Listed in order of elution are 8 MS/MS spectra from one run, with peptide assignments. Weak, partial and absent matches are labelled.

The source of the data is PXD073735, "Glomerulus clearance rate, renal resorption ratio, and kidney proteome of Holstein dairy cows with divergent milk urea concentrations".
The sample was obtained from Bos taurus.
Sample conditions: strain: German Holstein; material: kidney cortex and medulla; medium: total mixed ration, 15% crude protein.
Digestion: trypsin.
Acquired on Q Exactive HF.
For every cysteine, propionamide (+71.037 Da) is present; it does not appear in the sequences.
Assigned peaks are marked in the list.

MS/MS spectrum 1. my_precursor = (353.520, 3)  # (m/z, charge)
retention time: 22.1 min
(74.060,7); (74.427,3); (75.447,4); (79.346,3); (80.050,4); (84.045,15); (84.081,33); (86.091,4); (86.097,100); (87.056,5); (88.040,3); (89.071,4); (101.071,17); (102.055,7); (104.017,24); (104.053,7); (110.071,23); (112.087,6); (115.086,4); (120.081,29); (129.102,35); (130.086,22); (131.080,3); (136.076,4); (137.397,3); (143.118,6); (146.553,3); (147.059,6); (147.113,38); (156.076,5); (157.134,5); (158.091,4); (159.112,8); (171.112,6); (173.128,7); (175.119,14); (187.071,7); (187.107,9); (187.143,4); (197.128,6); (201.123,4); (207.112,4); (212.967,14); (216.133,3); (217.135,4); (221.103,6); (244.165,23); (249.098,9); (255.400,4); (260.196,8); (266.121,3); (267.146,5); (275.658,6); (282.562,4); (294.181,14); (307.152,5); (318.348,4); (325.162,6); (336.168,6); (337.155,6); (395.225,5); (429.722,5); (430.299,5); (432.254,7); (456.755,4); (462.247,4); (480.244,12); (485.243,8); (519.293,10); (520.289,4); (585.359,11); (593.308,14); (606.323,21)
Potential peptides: unidentified

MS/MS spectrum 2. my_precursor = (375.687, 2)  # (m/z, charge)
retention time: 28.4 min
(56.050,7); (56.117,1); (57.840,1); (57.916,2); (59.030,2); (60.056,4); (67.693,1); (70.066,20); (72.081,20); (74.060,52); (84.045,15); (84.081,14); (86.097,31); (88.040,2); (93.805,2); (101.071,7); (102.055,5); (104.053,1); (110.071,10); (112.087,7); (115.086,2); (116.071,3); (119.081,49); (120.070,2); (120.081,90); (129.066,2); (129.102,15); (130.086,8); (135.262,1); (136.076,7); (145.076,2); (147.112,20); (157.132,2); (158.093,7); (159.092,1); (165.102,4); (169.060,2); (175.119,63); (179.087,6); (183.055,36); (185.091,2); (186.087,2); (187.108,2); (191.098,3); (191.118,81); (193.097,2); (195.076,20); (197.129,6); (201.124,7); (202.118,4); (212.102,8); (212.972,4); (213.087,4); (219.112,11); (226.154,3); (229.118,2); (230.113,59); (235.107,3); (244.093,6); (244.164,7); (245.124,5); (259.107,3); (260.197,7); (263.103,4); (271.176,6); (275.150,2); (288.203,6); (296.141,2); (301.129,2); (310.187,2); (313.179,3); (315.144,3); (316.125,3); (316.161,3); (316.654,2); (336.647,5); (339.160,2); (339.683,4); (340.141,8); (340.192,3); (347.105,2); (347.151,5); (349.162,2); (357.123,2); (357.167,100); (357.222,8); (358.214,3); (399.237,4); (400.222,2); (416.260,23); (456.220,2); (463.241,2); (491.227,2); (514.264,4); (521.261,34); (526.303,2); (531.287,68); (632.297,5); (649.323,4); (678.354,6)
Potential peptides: no confident match

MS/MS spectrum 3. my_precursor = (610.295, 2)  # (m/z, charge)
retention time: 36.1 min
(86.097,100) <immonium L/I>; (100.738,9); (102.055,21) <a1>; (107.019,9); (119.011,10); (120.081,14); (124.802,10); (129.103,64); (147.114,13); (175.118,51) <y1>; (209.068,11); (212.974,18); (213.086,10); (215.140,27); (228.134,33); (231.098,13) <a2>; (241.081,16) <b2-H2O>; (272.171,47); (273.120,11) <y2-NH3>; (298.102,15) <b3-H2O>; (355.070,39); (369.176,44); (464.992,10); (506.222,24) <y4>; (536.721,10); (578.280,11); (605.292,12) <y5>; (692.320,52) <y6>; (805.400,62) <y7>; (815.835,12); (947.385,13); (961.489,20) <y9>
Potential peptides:
1) EEGVISVSEDR, probability 98%
Share of listed intensity explained: 49% | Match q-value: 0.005 | Source protein: WD repeat and FYVE domain containing 2 (WDFY2, A0A3Q1M282) | Organism: Bos taurus

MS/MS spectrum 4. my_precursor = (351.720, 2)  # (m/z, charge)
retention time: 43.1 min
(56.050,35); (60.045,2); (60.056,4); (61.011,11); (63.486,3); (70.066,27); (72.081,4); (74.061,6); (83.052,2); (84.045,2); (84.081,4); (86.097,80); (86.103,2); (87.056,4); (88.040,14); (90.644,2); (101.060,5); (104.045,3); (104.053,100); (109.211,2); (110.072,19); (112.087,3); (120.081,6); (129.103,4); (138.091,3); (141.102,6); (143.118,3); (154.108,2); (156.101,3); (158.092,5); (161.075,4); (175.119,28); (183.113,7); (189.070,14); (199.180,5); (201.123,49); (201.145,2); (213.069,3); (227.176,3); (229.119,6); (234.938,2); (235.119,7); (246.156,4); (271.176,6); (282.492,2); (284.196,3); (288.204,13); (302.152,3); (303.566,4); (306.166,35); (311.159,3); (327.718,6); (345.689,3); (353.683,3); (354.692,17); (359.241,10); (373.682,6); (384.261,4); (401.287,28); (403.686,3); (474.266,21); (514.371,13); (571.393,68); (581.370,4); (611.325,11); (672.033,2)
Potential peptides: unidentified

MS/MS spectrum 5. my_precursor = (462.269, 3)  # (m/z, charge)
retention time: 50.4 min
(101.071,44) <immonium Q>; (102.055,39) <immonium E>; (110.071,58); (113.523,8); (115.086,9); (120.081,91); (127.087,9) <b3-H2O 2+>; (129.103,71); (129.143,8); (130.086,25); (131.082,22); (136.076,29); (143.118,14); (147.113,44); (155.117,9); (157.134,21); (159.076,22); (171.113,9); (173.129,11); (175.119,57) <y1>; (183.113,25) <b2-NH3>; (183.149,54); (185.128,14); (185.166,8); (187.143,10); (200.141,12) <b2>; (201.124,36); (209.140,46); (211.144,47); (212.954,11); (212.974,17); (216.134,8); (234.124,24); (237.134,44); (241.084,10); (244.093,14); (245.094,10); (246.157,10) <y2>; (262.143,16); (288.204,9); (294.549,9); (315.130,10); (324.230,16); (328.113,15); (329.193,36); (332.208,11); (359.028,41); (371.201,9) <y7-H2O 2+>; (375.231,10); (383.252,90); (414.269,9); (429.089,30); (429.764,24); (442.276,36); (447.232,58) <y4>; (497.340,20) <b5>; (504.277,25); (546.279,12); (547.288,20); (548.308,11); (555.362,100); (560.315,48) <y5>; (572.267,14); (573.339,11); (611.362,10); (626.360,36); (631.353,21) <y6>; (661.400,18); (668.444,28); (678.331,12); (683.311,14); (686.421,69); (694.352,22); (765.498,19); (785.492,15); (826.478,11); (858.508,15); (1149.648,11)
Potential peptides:
1) KAALLEQALSNAR, probability 90%
Share of listed intensity explained: 18% | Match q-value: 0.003 | Source protein: Microtubule actin crosslinking factor 1 (MACF1, A0AAA9T0L5) | Organism: Bos taurus
Apparently also in the isolation window: SAPLLLPGR (2+, m/z 462.29): 159.08 is b2; 329.19 is y3; 442.28 is y4; 555.36 is y5; 668.44 is y6; 765.50 is y7

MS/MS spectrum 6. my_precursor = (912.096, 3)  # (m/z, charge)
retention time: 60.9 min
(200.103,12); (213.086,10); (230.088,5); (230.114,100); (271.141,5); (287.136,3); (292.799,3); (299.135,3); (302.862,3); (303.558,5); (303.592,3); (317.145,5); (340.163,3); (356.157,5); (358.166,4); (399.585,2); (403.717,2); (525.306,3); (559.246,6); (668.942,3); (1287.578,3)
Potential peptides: no peptide assigned

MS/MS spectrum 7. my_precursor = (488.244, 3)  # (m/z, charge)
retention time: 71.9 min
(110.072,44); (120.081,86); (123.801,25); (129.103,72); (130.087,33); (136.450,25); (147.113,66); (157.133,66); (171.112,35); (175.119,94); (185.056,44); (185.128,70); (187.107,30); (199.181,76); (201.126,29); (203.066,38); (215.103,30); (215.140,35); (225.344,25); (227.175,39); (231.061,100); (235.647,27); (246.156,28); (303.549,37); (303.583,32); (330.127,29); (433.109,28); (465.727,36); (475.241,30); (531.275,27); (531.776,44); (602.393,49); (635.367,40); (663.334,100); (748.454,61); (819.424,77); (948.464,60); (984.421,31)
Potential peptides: no reliable match

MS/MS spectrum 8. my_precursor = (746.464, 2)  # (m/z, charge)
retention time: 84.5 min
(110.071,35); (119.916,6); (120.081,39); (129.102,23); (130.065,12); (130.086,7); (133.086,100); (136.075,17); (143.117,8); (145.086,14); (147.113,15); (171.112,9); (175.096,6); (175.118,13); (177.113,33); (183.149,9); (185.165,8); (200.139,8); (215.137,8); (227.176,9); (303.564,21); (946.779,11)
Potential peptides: no reliable match